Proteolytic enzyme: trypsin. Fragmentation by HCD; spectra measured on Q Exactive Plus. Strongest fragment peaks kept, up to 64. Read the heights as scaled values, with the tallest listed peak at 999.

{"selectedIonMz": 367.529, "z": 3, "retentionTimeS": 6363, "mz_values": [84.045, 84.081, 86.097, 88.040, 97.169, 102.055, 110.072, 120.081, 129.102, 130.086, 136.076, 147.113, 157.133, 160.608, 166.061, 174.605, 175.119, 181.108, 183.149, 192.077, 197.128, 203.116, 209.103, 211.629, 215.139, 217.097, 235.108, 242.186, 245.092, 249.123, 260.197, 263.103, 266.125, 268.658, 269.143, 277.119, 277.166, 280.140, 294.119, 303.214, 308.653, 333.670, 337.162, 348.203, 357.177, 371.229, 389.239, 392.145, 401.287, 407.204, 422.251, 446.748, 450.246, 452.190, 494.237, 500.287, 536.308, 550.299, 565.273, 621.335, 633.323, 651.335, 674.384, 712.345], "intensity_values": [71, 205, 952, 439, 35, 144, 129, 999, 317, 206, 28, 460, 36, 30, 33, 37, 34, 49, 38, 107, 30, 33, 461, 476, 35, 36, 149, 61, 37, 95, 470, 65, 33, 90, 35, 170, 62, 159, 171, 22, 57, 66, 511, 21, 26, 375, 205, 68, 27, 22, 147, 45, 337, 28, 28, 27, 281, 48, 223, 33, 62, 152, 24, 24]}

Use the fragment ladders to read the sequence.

Charge 3+ and m/z 367.529 put the neutral mass of the precursor at 1099.565 Da.

Stepping through the y ions from the C-terminus, beginning from water plus a proton (19.018):
y1 147.113: +128.095 = K
y2 260.197: +113.084 = L/I
y3 389.239: +129.042 = E
y4 536.308: +147.069 = F
y5 651.335: +115.027 = D
From the final y ion to the full peptide (MH+): 449.24 = an unresolved gap

Here is the b series, read from the N-terminus and starting from a proton (1.007):
b2 209.103: +208.096 = a mass that would fit A + H
b3 280.140: +71.037 = A
b4 337.162: +57.022 = G
b5 450.246: +113.084 = L/I
b6 565.273: +115.027 = D
b7 712.345: +147.072 = F
MH+ minus water minus the last b ion: 370.22 = an unresolved gap

Together the steps give (208.096 Da)AGLDFELK, with each open stretch written as its mass. Mass does not tell L from I, so L stands for either.

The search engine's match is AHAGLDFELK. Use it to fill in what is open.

Gap 208.096 -> AH (208.096)
Peptide mass: 1099.566 Da (calculated).

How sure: 99%
Fragment annotation:
y1 +K	147.113
y2 +L	260.197
y3 +E	389.239
y4 +F	536.308
y4(2+)	268.658
y5 +D	651.335
y8(2+) +AGL	446.748
b2 +AH	209.103
b3 +A	280.140
b4 +G	337.162
b5 +L	450.246
b6 +D	565.273
b7 +F	712.345
y1-H2O	129.102
y1-NH3	130.086
y2-H2O	242.186
y3-H2O	371.229
y5-H2O	633.323
a2	181.108
a5	422.251
int. DF-CO	235.108
int. FE-CO	249.123
int. DF	263.103
int. HAG	266.125
int. FE	277.119
int. AGLD	357.177
int. DFE	392.145
imm. E-H2O	84.045
imm. K-NH3	84.081
imm. L/I	86.097
imm. D	88.040
imm. E	102.055
imm. H	110.072
imm. F	120.081